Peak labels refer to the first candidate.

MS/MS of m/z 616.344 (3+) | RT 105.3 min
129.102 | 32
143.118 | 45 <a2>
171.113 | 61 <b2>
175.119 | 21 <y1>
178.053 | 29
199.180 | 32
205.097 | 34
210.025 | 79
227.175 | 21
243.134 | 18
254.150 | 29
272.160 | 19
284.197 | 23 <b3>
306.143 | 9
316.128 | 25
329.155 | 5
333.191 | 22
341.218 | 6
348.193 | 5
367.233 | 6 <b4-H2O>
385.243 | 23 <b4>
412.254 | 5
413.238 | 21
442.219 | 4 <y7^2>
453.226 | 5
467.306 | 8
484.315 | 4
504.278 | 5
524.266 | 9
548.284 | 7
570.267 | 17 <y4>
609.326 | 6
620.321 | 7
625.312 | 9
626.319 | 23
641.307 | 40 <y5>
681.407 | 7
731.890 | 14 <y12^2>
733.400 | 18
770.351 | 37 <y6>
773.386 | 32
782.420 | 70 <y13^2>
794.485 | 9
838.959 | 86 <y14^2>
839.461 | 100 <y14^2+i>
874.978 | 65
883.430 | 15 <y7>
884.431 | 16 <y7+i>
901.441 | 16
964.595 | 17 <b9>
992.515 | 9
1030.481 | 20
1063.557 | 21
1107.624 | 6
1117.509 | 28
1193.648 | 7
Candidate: VALTNRPVLIEAMTYR - high
Modifications: none
Elemental formula: C82H139N23O23S
Calculated monoisotopic mass: 1846.0135 Da
Explained intensity: 46%
Bond coverage: 8 of 15
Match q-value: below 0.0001
Source protein: 2-oxoisovalerate dehydrogenase subunit alpha, mitochondrial (bckd-1A, O45924)
Protein positions: 300-315
Protein's organism: Caenorhabditis elegans
Stretches of unproven order: V1-A2, N5-L9, M13-Y15

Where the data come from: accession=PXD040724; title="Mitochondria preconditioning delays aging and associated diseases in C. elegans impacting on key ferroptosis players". Origin (species): Caenorhabditis elegans. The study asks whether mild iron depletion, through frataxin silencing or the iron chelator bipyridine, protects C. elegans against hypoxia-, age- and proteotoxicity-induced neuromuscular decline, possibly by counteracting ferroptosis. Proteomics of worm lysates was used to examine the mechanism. The sample: material: whole worms; extract: tryptic digest of worm lysate. Digestion was done with trypsin. Instrument used: Q Exactive.